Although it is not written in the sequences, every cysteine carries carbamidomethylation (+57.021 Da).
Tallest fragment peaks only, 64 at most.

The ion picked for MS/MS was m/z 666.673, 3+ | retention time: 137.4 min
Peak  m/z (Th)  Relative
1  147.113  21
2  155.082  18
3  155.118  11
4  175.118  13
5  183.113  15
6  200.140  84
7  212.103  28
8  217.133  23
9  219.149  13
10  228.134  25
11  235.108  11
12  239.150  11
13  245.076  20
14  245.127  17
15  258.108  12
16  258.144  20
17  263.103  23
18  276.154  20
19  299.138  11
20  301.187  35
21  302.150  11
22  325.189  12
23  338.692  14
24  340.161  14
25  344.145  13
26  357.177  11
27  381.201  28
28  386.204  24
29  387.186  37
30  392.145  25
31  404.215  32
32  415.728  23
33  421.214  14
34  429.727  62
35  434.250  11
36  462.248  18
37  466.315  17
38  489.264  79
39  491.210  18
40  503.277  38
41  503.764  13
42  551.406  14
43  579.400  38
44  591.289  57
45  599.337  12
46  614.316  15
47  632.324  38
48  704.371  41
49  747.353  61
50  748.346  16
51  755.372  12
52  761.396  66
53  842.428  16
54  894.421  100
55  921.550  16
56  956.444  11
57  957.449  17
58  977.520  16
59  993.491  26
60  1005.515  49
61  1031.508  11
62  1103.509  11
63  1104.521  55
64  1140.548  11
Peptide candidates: {"PNLHEIGPFVFDEVQEK": 0.99}
Modifications: none
Chemical formula: C92H136N22O28
Calculated monoisotopic mass: 1996.9894 Da
Share of listed intensity explained: 69%
Bonds covered: 15 of 16
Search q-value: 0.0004
Species: Caenorhabditis elegans
Residues whose order the peaks leave open: P1-N2
Peak annotations:
147.11  y1
276.15  y2
404.22  y3
503.28  y4
632.32  y5
747.35  y6
894.42  y7
993.49  y8
1140.55  y9
212.10  b2
325.19  b3
462.25  b4
591.29  b5
704.37  b6
761.40  b7
381.20  b7++
429.73  b8++
1005.52  b9
258.14  y2-H2O
386.20  y3-H2O
387.19  y3-NH3
614.32  y5-H2O
421.21  b8-NH3++
434.25  a4
977.52  a9
155.08  int(GP)
200.14  int(NL-CO)
217.13  int(PF-CO)
228.13  int(NL)
235.11  int(FD-CO)
245.08  int(DE)
245.13  int(PF)
258.11  int(QE)
263.10  int(FD)
302.15  int(GPF)
344.15  int(DEV)
357.18  int(EVQ)
392.15  int(FDE)

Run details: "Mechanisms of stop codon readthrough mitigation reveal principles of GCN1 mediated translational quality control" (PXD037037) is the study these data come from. Species listed for the study: Caenorhabditis elegans and Homo sapiens. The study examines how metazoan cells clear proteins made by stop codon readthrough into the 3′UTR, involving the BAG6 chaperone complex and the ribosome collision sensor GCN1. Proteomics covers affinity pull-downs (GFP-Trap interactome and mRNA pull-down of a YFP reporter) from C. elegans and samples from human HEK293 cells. Proteolysis: trypsin. MS2 spectra: HCD, acquired on Q Exactive HF.